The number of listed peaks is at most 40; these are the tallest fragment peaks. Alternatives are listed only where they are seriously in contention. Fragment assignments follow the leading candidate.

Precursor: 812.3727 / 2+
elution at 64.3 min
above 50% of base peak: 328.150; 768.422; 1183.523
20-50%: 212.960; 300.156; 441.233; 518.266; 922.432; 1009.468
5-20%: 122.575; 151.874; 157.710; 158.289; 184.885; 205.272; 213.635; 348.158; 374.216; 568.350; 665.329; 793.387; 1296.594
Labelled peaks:
374.216  y4
518.266  y6
665.329  y7
793.387  y8
922.432  y9
1009.468  y10
1183.523  y11
1296.594  y12
328.150  b3
441.233  b4
300.156  a3
Putative peptide: [+42.0106]-ADVLC[+71.0371]SEQFGSGAAR
Match confidence: 0.99
Molecular formula: C67H106N20O25S
Share of listed intensity explained: 66%
Neutral mass: 1622.731 Da

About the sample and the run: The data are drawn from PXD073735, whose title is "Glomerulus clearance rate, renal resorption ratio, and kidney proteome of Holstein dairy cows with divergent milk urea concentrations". The sample analysed here came from Bos taurus. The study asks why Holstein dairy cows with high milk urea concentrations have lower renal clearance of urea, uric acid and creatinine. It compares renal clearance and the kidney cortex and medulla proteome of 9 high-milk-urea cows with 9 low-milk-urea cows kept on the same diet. Sample details: strain: German Holstein; material: kidney cortex and medulla; medium: total mixed ration, 15% crude protein. enzyme=trypsin. The measurements were made on Q Exactive HF.